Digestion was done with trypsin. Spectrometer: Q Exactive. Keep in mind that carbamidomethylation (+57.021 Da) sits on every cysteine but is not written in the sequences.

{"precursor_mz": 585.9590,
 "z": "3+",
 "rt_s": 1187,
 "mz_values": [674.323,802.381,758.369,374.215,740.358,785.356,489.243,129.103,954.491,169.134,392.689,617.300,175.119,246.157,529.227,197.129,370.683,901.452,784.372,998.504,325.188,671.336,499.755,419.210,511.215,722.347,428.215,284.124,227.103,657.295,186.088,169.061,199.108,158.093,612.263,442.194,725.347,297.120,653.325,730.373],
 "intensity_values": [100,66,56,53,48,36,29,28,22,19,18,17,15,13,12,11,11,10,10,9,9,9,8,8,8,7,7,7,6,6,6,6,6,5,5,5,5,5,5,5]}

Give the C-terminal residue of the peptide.
It is arginine (R).

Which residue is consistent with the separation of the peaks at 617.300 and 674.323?
The residue mass of glycine (G) is 57.021, which matches the gap of 57.023.

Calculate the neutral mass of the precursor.
(m/z − 1.00728) × 3 = 1754.855 Da.

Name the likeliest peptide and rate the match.
KTPEGSASPVQGQDGAAR
Estimated probability: 99%

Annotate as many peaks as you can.
158.093 = y1-NH3+, 169.134 = int. PV-CO, 175.119 = y1+, 186.088 = int. QG, 197.129 = int. PV, 199.108 = int. TP, 227.103 = int. PE, 246.157 = y2+, 284.124 = int. PEG, 325.188 = int. PVQ, 370.683 = b8-H2O++, 374.215 = y4+, 392.689 = y8-H2O++, 419.210 = b9-H2O++, 428.215 = b9++, 442.194 = int. PEGSA, 489.243 = y5+, 499.755 = y10++, 529.227 = int. PEGSAS, 617.300 = y6+, 653.325 = b7-H2O+, 657.295 = y7-NH3+, 671.336 = b7+, 674.323 = y7+, 730.373 = a8+, 740.358 = b8-H2O+, 758.369 = b8+, 784.372 = y8-H2O+, 785.356 = y8-NH3+, 802.381 = y8+, 901.452 = y9+, 954.491 = b10+, 998.504 = y10+

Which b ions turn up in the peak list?
b7, b8, b9 and b10.

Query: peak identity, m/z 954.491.
mz=954.491; ion=b10+; description=the first 10 residues (KTPEGSASPV), charge 1+